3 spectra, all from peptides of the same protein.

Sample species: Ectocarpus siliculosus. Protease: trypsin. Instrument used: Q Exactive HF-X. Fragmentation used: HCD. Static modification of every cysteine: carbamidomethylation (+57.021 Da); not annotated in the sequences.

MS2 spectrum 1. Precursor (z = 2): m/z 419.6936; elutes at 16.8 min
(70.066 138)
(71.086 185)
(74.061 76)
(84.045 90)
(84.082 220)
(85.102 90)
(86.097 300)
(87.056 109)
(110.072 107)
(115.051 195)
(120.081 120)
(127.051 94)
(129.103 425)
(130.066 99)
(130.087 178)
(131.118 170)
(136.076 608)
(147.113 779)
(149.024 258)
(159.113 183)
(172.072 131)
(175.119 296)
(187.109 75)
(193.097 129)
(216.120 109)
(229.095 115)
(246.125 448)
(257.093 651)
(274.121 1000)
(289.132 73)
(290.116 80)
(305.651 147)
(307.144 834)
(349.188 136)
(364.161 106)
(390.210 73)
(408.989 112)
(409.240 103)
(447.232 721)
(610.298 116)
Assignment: GGGGYGQSR
Confidence: secure
Annotated peaks:
mz,ion
175.119,y1
390.210,y3
447.232,y4
610.298,y5
305.651,y5 2+
115.051,b2
172.072,b3
229.095,b4
87.056,a2
84.045,immonium Q-NH3
136.076,immonium Y

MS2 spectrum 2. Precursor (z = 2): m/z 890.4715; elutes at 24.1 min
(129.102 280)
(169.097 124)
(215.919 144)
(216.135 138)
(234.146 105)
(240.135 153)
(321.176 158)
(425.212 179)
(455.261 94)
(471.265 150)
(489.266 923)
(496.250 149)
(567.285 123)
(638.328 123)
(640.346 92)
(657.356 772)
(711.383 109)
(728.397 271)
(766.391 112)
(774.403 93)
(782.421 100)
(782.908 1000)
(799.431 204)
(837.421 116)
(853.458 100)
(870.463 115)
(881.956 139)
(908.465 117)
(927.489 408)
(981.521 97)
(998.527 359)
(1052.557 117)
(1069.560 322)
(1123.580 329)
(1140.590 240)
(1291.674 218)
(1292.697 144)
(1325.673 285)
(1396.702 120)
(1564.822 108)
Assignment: SKPAAGQAAAGAAAPAPASSK
Confidence: secure
Annotated peaks:
mz,ion
234.146,y2
321.176,y3
489.266,y5
657.356,y7
728.397,y8
799.431,y9
870.463,y10
927.489,y11
998.527,y12
1069.560,y13
1140.590,y14
1325.673,y16
1396.702,y17
1564.822,y19
782.908,y19 2+
216.135,b2
455.261,b5
640.346,b7
711.383,b8
782.421,b9
853.458,b10
981.521,b12
1052.557,b13
1123.580,b14
1291.674,b16
129.102,y1-H2O
471.265,y5-H2O
774.403,y19-NH3 2+
881.956,prec-NH3 2+
169.097,int. PA
240.135,int. PAA
425.212,int. PAAGQ
496.250,int. PAAGQA

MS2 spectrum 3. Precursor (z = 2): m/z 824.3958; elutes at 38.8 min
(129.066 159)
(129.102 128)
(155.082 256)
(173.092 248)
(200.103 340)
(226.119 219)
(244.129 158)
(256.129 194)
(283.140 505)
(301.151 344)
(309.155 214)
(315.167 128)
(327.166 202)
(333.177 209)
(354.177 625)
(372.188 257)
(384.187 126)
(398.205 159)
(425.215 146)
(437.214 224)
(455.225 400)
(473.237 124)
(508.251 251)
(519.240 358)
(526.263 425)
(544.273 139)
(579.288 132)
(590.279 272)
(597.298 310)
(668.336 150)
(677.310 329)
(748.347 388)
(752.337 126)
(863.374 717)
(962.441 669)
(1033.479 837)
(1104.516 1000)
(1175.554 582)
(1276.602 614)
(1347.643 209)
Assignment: GAATATAAAVDASAGEADK
Confidence: secure
Annotated peaks:
mz,ion
333.177,y3
519.240,y5
590.279,y6
677.310,y7
748.347,y8
863.374,y9
962.441,y10
1033.479,y11
1104.516,y12
1175.554,y13
1276.602,y14
1347.643,y15
129.066,b2
200.103,b3
301.151,b4
372.188,b5
473.237,b6
544.273,b7
129.102,y1-H2O
244.129,y2-H2O
315.167,y3-H2O
283.140,b4-H2O
354.177,b5-H2O
455.225,b6-H2O
526.263,b7-H2O
597.298,b8-H2O
668.336,b9-H2O
155.082,int. AT-H2O
173.092,int. AT

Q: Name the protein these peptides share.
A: Eukaryotic initiation factor 4B (EIF4B, D7FML6).

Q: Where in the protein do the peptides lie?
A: GGGGYGQSR (276-284), SKPAAGQAAAGAAAPAPASSK (354-374), GAATATAAAVDASAGEADK (532-550).

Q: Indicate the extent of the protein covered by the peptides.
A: 9%, that is 49 of 568 residues.